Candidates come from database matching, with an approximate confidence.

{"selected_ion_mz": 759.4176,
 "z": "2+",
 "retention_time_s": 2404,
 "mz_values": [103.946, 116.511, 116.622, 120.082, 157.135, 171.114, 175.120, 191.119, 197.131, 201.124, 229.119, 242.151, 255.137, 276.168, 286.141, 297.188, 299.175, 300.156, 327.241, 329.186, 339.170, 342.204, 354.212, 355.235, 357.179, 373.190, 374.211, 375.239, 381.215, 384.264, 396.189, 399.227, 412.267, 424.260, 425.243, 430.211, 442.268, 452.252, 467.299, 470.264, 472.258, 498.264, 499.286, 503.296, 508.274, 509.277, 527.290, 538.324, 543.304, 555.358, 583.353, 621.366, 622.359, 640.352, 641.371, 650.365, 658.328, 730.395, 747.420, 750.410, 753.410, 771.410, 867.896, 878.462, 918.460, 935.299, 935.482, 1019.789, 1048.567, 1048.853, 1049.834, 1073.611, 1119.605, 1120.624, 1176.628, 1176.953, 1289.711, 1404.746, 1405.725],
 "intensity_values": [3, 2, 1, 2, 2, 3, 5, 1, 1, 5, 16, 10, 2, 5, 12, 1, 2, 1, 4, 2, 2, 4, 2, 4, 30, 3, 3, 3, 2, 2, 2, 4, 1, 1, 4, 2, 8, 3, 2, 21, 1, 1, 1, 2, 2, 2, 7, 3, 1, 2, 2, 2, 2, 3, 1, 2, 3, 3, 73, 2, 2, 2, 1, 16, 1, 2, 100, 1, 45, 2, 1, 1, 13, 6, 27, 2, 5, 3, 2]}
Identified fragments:
- immonium F, 120.082
- LG internal, 171.114
- y(1), 175.120
- a(2), 201.124
- b(2), 229.119
- LGA internal, 242.151
- y(2), 276.168
- DLG internal, 286.141
- GALG internal, 299.175
- QVT internal, 329.186
- b(3), 342.204
- LGAL internal, 355.235
- DLGA internal, 357.179
- PFQ internal, 373.190
- y(3), 375.239
- b(4)-H2O, 381.215
- b(4), 399.227
- a(5), 442.268
- b(5)-H2O, 452.252
- b(5), 470.264
- PFQV internal, 472.258
- y(4), 503.296
- a(6), 555.358
- b(6), 583.353
- b(7)-H2O, 622.359
- y(5), 650.365
- y(6)-NH3, 730.395
- y(6), 747.420
- parent-H2O(2+), 750.410
- b(8), 771.410
- y(7), 878.462
- y(8)-NH3, 918.460
- y(8), 935.482
- y(9), 1048.567
- y(10), 1119.605
- y(11), 1176.628
- y(12), 1289.711
- y(13), 1404.746
Candidate: IDLGALGMPFQVTR, 99%
Elemental formula: C68H112N18O19S | Monoisotopic mass: 1516.8072 Da | Precursor error: +8.9 ppm | Share of listed intensity explained: 84% | Backbone bonds with an ion: 13 of 13 | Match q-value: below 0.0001 | Neutral mass: 1516.821 Da | Stretches of unproven order: none

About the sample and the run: Cleavage enzyme: trypsin. Run on Orbitrap Exploris 480, fragmented with HCD.